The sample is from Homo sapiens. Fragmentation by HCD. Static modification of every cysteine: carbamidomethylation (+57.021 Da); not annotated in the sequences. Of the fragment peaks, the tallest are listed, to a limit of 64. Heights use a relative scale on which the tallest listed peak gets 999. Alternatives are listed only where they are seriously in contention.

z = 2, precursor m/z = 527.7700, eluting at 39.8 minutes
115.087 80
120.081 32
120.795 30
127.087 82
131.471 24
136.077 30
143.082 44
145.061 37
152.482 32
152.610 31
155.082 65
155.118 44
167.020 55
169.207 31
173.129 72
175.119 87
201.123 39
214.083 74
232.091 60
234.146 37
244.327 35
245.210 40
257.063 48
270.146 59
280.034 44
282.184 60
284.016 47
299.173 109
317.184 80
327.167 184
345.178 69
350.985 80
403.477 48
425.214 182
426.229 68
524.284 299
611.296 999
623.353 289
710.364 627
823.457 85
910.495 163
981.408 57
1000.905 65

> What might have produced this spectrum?
SGSIVWSYR (near certain)

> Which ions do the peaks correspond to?
imm. Y at 136.08, b2 at 145.06, internal-SI-CO at 173.13, y1 at 175.12, internal-SI at 201.12, b3-H2O at 214.08, b3 at 232.09, a4 at 317.18, b4-H2O at 327.17, b4 at 345.18, y3 at 425.21, y4 at 611.30, y5 at 710.36, y6 at 823.46

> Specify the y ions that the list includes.
y1, y3, y4, y5 and y6.

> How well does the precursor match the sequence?
Theoretical m/z = 527.7694, thus error = +1.0 ppm.

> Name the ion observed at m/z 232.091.
The peak at m/z 232.091 is the ion b3, which here means the first 3 residues (SGS), charge 1+.